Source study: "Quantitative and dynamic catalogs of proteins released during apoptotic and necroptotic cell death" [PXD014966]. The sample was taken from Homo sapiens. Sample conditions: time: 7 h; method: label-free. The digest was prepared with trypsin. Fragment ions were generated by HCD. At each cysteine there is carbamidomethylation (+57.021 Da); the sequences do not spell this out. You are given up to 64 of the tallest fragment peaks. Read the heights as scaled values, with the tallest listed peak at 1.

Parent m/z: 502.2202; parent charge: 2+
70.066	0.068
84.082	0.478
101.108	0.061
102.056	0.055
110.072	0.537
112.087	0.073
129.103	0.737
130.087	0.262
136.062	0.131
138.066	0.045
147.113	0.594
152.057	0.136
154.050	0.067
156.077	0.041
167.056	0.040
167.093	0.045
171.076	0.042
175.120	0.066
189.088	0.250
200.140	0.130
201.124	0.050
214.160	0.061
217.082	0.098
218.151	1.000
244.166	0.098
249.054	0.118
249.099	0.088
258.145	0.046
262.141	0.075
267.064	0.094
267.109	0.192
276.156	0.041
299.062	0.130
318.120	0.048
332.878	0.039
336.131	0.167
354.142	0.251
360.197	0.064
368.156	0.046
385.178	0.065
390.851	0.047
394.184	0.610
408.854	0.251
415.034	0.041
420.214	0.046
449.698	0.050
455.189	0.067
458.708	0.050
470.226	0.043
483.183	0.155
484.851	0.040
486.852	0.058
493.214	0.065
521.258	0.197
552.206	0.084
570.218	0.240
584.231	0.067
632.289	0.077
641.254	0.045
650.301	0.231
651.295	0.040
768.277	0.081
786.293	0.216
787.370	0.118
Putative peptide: SEHETSDAK (near certain, 99%)
Formula: C39H62N12O19
Error: +0.4 ppm
Intensity explained: 71%
Precursor neutral mass: 1002.426 Da
Matched peaks: 84.082 [immonium K-NH3] | 101.108 [immonium K] | 102.056 [immonium E] | 110.072 [immonium H] | 129.103 [y1-H2O] | 130.087 [y1-NH3] | 147.113 [y1] | 189.088 [a2] | 200.140 [y2-H2O] | 201.124 [y2-NH3] | 217.082 [b2] | 218.151 [y2] | 249.099 [internal EH-H2O] | 267.109 [internal EH] | 354.142 [b3] | 368.156 [internal HET] | 385.178 [y7-H2O^2+] | 394.184 [y7^2+] | 420.214 [y4] | 449.698 [y8-H2O^2+] | 455.189 [a4] | 458.708 [y8^2+] | 483.183 [b4] | 493.214 [precursor-H2O^2+] | 521.258 [y5] | 584.231 [b5] | 632.289 [y6-H2O] | 650.301 [y6] | 768.277 [b7-H2O] | 786.293 [b7]